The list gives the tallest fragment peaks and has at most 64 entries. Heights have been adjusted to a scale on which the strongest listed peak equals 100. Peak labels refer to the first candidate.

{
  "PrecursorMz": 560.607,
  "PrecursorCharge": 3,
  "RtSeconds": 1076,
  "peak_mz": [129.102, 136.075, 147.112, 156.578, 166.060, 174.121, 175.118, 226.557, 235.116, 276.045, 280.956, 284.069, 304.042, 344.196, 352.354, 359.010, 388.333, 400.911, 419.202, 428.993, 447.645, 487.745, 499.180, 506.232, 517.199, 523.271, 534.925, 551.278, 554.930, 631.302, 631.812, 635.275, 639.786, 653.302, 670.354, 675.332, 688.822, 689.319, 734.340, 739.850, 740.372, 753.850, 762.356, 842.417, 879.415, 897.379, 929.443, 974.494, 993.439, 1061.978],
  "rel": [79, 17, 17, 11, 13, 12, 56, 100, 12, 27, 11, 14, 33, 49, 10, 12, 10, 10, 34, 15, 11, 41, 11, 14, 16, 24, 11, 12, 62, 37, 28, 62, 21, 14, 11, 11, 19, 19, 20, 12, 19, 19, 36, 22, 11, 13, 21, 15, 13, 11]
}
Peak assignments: b5 635.275 | parent-NH3^3 554.930 | y1 175.118 | y5^2 344.196 | y11^2 631.302 | y13^2 762.356 | b3 419.202 | y9^2 523.271 | y7-NH3 842.417 | b11^2 639.786 | y8-NH3 929.443 | b6 734.340 | y13-NH3^2 753.850 | b12^2 689.319 | y12^2 688.822 | b4 506.232 | y5-NH3 670.354
Suggested sequence: RFDSEVSGDREVQR - near certain
PTMs: none; Formula: C68H110N24O26; Theoretical neutral mass: 1678.8023 Da; Bond coverage: 10 of 13; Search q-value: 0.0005; Order not shown by the fragments: S7-D9, R10-E11

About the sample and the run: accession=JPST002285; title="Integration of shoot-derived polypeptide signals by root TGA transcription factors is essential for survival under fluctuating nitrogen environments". The specimen is from Arabidopsis thaliana. Protease for the digest: trypsin. Mass spectrometer Orbitrap Exploris 480, fragmentation HCD.